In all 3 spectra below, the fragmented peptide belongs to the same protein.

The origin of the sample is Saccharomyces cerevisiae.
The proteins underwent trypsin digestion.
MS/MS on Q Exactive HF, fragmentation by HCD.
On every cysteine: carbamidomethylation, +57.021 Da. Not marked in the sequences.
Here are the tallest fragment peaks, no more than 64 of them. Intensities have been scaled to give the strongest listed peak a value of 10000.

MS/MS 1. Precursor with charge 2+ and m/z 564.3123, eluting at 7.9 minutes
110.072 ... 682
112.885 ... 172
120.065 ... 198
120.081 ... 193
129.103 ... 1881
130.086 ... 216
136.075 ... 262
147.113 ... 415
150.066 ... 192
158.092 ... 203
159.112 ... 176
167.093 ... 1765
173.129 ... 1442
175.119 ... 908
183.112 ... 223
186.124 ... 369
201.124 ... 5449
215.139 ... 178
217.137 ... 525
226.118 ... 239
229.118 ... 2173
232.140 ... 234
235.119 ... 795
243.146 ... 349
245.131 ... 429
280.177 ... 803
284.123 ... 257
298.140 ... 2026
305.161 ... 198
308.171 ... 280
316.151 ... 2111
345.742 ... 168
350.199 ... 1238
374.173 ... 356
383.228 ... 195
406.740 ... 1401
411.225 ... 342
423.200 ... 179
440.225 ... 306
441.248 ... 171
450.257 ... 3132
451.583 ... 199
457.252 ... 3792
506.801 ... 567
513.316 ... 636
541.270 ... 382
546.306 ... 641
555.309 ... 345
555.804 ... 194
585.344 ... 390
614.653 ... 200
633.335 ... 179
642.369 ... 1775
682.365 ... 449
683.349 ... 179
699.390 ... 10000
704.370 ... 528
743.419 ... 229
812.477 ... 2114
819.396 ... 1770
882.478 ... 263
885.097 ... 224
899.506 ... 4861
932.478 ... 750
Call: DISIGGKPQGR
Match probability: 0.99
Assigned peaks: 158.092 (y(1)-NH3) | 175.119 (y(1)) | 186.124 (internal GK) | 201.124 (a(2)) | 226.118 (internal PQ) | 229.118 (b(2)) | 232.140 (y(2)) | 243.146 (internal GGK) | 298.140 (b(3)-H2O) | 316.151 (b(3)) | 350.199 (y(7) 2+) | 406.740 (y(8) 2+) | 411.225 (b(4)-H2O) | 440.225 (y(4)-NH3) | 441.248 (y(9)-H2O 2+) | 450.257 (y(9) 2+) | 457.252 (y(4)) | 506.801 (y(10) 2+) | 555.309 (prec-H2O 2+) | 555.804 (prec-NH3 2+) | 585.344 (y(5)) | 642.369 (y(6)) | 682.365 (y(7)-NH3) | 699.390 (y(7)) | 812.477 (y(8)) | 882.478 (y(9)-NH3) | 899.506 (y(9))

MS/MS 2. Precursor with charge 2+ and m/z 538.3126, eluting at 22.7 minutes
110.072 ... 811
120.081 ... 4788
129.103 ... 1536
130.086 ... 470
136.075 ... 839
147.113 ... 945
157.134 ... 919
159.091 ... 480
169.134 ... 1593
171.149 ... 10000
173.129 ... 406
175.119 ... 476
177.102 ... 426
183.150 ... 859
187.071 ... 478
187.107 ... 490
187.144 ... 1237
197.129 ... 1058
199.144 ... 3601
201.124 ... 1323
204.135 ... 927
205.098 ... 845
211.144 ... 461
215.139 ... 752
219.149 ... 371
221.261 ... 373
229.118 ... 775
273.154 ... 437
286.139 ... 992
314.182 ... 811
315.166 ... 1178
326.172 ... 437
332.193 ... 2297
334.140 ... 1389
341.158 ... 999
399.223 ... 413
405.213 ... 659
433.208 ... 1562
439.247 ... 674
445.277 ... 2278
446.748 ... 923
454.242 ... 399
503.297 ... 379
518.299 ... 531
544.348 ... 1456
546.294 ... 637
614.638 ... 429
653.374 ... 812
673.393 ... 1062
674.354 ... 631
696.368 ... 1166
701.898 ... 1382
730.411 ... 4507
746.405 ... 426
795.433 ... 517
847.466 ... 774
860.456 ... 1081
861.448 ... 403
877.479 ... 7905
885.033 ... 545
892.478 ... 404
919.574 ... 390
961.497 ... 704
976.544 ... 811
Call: VVFGEVIQGK
Match probability: 0.99
Assigned peaks: 120.081 (imm(F)) | 129.103 (y(1)-H2O) | 130.086 (y(1)-NH3) | 147.113 (y(1)) | 171.149 (a(2)) | 177.102 (internal FG-CO) | 187.071 (internal GE) | 187.107 (y(2)-NH3) | 199.144 (b(2)) | 201.124 (internal EV-CO) | 204.135 (y(2)) | 205.098 (internal FG) | 229.118 (internal EV) | 286.139 (internal GEV) | 314.182 (y(3)-H2O) | 315.166 (y(3)-NH3) | 332.193 (y(3)) | 334.140 (internal FGE) | 399.223 (internal GEVI) | 433.208 (internal VFGE) | 439.247 (y(8) 2+) | 445.277 (y(4)) | 544.348 (y(5)) | 673.393 (y(6)) | 730.411 (y(7)) | 860.456 (y(8)-NH3) | 877.479 (y(8)) | 976.544 (y(9))

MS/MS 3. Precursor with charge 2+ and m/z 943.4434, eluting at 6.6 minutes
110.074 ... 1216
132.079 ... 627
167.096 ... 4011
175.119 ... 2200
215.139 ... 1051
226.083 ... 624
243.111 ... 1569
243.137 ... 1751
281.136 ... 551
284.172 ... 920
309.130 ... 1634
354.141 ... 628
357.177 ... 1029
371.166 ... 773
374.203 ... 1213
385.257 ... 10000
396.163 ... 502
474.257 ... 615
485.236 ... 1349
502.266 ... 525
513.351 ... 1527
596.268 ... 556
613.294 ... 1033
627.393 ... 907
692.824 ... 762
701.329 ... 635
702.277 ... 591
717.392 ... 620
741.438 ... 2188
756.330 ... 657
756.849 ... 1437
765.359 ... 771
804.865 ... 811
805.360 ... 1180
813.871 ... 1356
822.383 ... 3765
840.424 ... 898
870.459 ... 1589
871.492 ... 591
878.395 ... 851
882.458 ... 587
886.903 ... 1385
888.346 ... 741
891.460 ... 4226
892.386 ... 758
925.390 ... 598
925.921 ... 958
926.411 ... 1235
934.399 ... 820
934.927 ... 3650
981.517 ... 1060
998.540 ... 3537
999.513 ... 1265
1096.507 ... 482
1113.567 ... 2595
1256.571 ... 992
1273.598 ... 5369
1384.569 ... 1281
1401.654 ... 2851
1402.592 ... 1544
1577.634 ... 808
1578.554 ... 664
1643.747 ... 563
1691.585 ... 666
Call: IENQQCDQENNKPLR
Match probability: 0.99
Assigned peaks: 175.119 (y(1)) | 215.139 (a(2)) | 243.111 (internal NQ) | 243.137 (b(2)) | 357.177 (b(3)) | 371.166 (internal NQQ) | 385.257 (y(3)) | 485.236 (b(4)) | 513.351 (y(4)) | 596.268 (b(5)-NH3) | 613.294 (b(5)) | 627.393 (y(5)) | 692.824 (y(11)-NH3 2+) | 701.329 (y(11) 2+) | 741.438 (y(6)) | 756.849 (y(12)-NH3 2+) | 765.359 (y(12) 2+) | 813.871 (y(13)-NH3 2+) | 822.383 (y(13) 2+) | 878.395 (y(14)-NH3 2+) | 886.903 (y(14) 2+) | 888.346 (b(7)) | 934.927 (prec-NH3 2+) | 981.517 (y(8)-NH3) | 998.540 (y(8)) | 1113.567 (y(9)) | 1256.571 (y(10)-NH3) | 1273.598 (y(10)) | 1401.654 (y(11)) | 1643.747 (y(13))

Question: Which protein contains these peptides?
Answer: Peptidyl-prolyl cis-trans isomerase CPR6 (CPR6, P53691).

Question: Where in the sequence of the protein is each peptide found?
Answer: DISIGGKPQGR (9-19), VVFGEVIQGK (136-145), IENQQCDQENNKPLR (151-165).

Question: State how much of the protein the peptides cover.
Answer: Covered: 36 of 371 residues = 10%.